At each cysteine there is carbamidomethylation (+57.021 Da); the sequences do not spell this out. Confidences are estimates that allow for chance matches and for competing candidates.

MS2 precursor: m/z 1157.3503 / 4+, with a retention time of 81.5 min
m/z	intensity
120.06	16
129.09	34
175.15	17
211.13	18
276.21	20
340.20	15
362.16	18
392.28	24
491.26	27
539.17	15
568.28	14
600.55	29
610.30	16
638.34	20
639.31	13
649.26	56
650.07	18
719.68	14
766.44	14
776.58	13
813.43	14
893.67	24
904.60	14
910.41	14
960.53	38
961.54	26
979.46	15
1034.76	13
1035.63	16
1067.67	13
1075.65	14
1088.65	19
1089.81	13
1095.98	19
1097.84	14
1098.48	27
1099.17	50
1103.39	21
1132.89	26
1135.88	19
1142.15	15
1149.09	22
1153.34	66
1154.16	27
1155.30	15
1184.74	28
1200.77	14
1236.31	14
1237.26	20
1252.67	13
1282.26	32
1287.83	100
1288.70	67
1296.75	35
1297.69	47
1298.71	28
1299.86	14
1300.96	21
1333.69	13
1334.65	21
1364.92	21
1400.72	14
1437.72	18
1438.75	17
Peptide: VFDEFKPLVEEPQNLIKQNCELFEQLGEYKFQNALLVR isolated at M+1
ID confidence: 0.85
Competing matches: -
Modifications: only the fixed ones | Molecular formula: C212H326N52O62S | Theoretical neutral mass: 4624.3676 Da | Matched intensity: 38% | Bond coverage: 16 of 37 | Organism: Homo sapiens
Assigned peaks:
120.06	16	F immonium
129.09	34	unknown
175.15	17	y1
211.13	18	unknown
276.21	20	unknown
340.20	15	unknown
362.16	18	b3
392.28	24	unknown
491.26	27	b4
539.17	15	unknown
568.28	14	unknown
600.55	29	unknown
610.30	16	a5
638.34	20	b5
639.31	13	unknown
649.26	56	unknown
650.07	18	unknown
719.68	14	y12²⁺
766.44	14	b6
776.58	13	unknown
813.43	14	y7
893.67	24	b15²⁺
904.60	14	y15²⁺
910.41	14	unknown
960.53	38	y8
961.54	26	y8 iso1
979.46	15	unknown
1034.76	13	y17²⁺
1035.63	16	unknown
1067.67	13	unknown
1075.65	14	b9
1088.65	19	y9
1089.81	13	y9 iso1
1095.98	19	unknown
1097.84	14	unknown
1098.48	27	y27³⁺
1099.17	50	y18²⁺
1103.39	21	unknown
1132.89	26	unknown
1135.88	19	unknown
1142.15	15	unknown
1149.09	22	unknown
1153.34	66	unknown
1154.16	27	unknown
1155.30	15	unknown
1184.74	28	unknown
1200.77	14	unknown
1236.31	14	y20²⁺
1237.26	20	unknown
1252.67	13	unknown
1282.26	32	unknown
1287.83	100	y32³⁺
1288.70	67	unknown
1296.75	35	unknown
1297.69	47	unknown
1298.71	28	unknown
1299.86	14	unknown
1300.96	21	unknown
1333.69	13	b11
1334.65	21	unknown
1364.92	21	unknown
1400.72	14	b23-H2O²⁺
1437.72	18	y12
1438.75	17	y12 iso1

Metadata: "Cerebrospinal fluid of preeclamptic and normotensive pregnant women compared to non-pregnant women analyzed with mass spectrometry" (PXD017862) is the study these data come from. The origin of the sample is Homo sapiens. Sample details: material: cerebrospinal fluid; clinical group: non-pregnant. Proteins were digested with trypsin. MS2 spectra: HCD, acquired on Orbitrap Fusion Lumos. Expect fragment mass errors of up to 0.5 m/z.